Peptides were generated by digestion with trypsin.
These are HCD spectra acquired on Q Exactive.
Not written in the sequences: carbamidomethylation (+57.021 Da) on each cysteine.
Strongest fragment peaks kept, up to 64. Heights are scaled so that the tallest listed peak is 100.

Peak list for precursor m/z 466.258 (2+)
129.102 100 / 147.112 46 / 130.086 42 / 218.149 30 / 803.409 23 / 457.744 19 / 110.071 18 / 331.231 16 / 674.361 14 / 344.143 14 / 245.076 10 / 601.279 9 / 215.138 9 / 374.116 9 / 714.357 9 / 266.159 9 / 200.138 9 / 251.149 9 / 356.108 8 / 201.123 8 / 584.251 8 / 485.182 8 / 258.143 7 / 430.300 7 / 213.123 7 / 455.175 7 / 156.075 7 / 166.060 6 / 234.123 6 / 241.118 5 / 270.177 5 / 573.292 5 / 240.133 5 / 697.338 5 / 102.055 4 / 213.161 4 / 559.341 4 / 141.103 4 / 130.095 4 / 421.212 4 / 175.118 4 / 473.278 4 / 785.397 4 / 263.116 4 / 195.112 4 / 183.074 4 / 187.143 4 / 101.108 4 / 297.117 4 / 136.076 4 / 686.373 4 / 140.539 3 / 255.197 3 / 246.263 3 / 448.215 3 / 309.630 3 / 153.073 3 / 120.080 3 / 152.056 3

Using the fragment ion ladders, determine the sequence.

The precursor is at m/z 466.258, its charge is 2+, and its neutral mass is 930.501 Da.

y fragments, read from the C-terminus, starting with one water and one proton (19.018):
y1 147.112: +128.094 = K
y2 218.149: +71.037 = A
y3 331.231: +113.082 = L/I
y(n) 674.361: +343.130 = an unresolved gap
y(n) 803.409: +129.048 = E
Remaining mass between the last y ion and MH+: 128.10 = K

b ladder, starting at 1.007 for a proton, read from the N-terminus:
b2 258.143: +257.136 = a gap consistent with A + W, or E + K, or R + T
b(n) 601.279: +343.136 = an unresolved gap
b(n) 714.357: +113.078 = L/I
b(n) 785.397: +71.040 = A
MH+ less water exceeds the last b ion by 128.10, corresponding to K

Reading, N- to C-terminus: KE<343.136>LAK (unresolved stretches are given as masses). Mass does not tell L from I, so L stands for either.

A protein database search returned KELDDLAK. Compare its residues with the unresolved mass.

LDD accounts for the 343.136 gap (calc. 343.138).
Peptide mass: 930.502 Da (calculated).

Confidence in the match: 99%
Fragment annotation:
147.112 y1
218.149 y2
331.231 y3
674.361 y6
803.409 y7
258.143 b2
601.279 b5
714.357 b6
785.397 b7
129.102 y1-H2O
130.086 y1-NH3
200.138 y2-H2O
201.123 y2-NH3
240.133 b2-H2O
241.118 b2-NH3
584.251 b5-NH3
697.338 b6-NH3
101.108 a1
457.744 precursor-NH3++
344.143 LDD internal
102.055 immonium E